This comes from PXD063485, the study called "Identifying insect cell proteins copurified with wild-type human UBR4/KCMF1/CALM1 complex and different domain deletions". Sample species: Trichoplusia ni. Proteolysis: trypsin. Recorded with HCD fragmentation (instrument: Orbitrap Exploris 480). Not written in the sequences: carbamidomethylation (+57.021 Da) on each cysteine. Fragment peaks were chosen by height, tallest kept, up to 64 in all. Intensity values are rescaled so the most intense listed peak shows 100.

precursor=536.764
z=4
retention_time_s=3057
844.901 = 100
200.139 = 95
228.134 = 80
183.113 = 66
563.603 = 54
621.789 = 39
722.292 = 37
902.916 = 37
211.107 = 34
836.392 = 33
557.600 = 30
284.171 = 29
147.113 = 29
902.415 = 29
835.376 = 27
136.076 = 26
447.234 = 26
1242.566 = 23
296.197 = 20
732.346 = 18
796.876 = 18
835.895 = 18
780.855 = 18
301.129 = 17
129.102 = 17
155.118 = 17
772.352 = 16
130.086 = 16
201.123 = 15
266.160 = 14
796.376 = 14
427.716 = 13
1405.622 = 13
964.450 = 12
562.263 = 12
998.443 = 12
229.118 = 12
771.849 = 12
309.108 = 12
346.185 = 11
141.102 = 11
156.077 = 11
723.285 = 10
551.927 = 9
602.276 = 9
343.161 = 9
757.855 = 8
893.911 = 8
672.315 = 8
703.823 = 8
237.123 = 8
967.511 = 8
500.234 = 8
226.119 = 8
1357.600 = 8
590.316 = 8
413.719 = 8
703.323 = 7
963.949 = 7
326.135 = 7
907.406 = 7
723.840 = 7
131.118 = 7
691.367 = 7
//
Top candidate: LNIDPQARHTYICDYHK
Confidence: 0.99
Close rivals: none found
PTMs: only the fixed ones | Molecular formula: C94H142N28O28S | Monoisotopic mass: 2143.0269 Da | Backbone bonds with an ion: 12 of 16 | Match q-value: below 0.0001 | Protein match: Histone deacetylase complex subunit SAP30 homolog (LOC113508515, A0A7E5X2H6) | Species: Trichoplusia ni | Neutral mass: 2143.027 Da | Order taken from the database: L1-N2, A7-T10
Identified fragments: 129.102 -> y1-H2O, 130.086 -> y1-NH3, 136.076 -> Imm-Y, 147.113 -> y1, 200.139 -> a2, 201.123 -> int(ID-CO), 211.107 -> b2-NH3, 226.119 -> int(PQ), 228.134 -> b2, 229.118 -> int(ID), 266.160 -> y2-H2O, 284.171 -> y2, 301.129 -> int(YH), 343.161 -> int(NID), 447.234 -> y3, 562.263 -> y4, 563.603 -> y13^3+, 590.316 -> int(PQARH), 691.367 -> int(PQARHT), 722.292 -> y5, 732.346 -> y11^2+, 796.376 -> y12^2+, 796.876 -> y12^2+ M+1, 835.376 -> y6, 835.895 -> y13-H2O^2+, 836.392 -> y13-NH3^2+, 844.901 -> y13^2+, 902.415 -> y14^2+, 902.916 -> y14^2+ M+1, 998.443 -> y7